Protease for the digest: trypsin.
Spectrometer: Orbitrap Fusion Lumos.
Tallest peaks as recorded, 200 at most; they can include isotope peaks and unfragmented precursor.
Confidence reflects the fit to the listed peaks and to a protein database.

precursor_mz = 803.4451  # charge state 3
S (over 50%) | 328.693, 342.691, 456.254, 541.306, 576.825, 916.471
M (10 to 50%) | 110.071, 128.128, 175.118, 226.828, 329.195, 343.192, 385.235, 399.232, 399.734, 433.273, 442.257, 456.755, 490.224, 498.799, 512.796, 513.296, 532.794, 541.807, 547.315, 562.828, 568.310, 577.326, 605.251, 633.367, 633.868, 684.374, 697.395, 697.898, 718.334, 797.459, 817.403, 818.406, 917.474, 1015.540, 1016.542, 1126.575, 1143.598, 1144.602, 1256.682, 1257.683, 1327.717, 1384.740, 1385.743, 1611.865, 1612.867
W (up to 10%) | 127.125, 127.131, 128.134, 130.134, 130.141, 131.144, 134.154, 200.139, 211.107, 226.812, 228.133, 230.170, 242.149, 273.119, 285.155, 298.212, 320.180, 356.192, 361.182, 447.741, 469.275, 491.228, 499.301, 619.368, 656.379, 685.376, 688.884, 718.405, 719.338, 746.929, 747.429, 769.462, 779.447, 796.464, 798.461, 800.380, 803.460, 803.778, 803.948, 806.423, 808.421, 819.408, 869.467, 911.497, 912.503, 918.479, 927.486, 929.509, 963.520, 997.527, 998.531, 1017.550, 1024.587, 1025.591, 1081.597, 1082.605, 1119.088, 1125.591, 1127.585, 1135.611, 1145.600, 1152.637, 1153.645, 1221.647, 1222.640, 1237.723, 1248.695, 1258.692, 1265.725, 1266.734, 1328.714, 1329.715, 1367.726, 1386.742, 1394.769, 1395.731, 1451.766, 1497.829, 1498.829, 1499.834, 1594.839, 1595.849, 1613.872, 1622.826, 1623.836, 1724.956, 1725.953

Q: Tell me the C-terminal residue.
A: R = arginine.

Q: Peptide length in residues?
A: Length: 19 residues.

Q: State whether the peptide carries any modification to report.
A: Yes. Modification entry: a TMTpro tag on the N-terminus.

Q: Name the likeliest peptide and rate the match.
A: (+304.21)-QNHINLGAIQVVVLDEADR
Probability correct: 99%
Not ruled out: none found

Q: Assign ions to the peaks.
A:
  110.071 immonium H
  127.125 reporter ion
  127.131 reporter ion
  128.128 reporter ion
  128.134 reporter ion
  130.134 reporter ion
  130.141 reporter ion
  131.144 reporter ion
  134.154 reporter ion
  175.118 y1
  200.139 int. IN-CO
  228.133 int. IN
  242.149 int. IQ
  273.119 y2-NH3
  285.155 int. NLG
  298.212 int. VVV
  342.691 b3 2+
  343.192 b3 2+ 13C
  356.192 int. NLGA
  361.182 y3
  399.232 b4 2+
  399.734 b4 2+ 13C
  433.273 b1
  447.741 b5-NH3 2+
  456.254 b5 2+
  456.755 b5 2+ 13C
  490.224 y4
  491.228 y4 13C
  512.796 b6 2+
  513.296 b6 2+ 13C
  532.794 b7-NH3 2+
  541.306 b7 2+
  541.807 b7 2+ 13C
  547.315 b2
  568.310 b8-NH3 2+
  576.825 b8 2+
  577.326 b8 2+ 13C
  605.251 y5
  633.367 b9 2+
  633.868 b9 2+ 13C
  656.379 a3
  684.374 b3
  685.376 b3 13C
  688.884 b10-NH3 2+
  697.395 b10 2+
  697.898 b10 2+ 13C
  718.334 y6
  719.338 y6 13C
  746.929 b11 2+
  747.429 b11 2+ 13C
  769.462 a4
  779.447 b4-H2O
  796.464 b12 2+
  797.459 b4
  798.461 b4 13C
  800.380 y7-NH3
  817.403 y7
  818.406 y7 13C
  819.408 y7 13C2
  911.497 b5
  912.503 b5 13C
  916.471 y8
  917.474 y8 13C
  918.479 y8 13C2
  997.527 y9-H2O
  998.531 y9-H2O 13C
  1015.540 y9
  1016.542 y9 13C
  1017.550 y9 13C2
  1024.587 b6
  1025.591 b6 13C
  1081.597 b7
  1082.605 b7 13C
  1125.591 y10-H2O
  1126.575 y10-NH3
  1127.585 y10-NH3 13C
  1135.611 b8-NH3
  1143.598 y10
  1144.602 y10 13C
  1145.600 y10 13C2
  1152.637 b8
  1153.645 b8 13C
  1237.723 a9
  1248.695 b9-NH3
  1256.682 y11
  1257.683 y11 13C
  1258.692 y11 13C2
  1265.725 b9
  1266.734 b9 13C
  1327.717 y12
  1328.714 y12 13C
  1329.715 y12 13C2
  1367.726 y13-NH3
  1384.740 y13
  1385.743 y13 13C
  1386.742 y13 13C2
  1497.829 y14
  1498.829 y14 13C
  1499.834 y14 13C2
  1594.839 y15-NH3
  1595.849 y15-NH3 13C
  1611.865 y15
  1612.867 y15 13C
  1613.872 y15 13C2
  1724.956 y16
  1725.953 y16 13C

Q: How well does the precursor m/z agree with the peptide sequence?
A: The theoretical value, m/z 803.4454, yields a relative error of -0.4 ppm.

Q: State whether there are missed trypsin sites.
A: No, none.

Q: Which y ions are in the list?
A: y1, y3, y4, y5, y6, y7, y8, y9, y10, y11, y12, y13, y14, y15 and y16.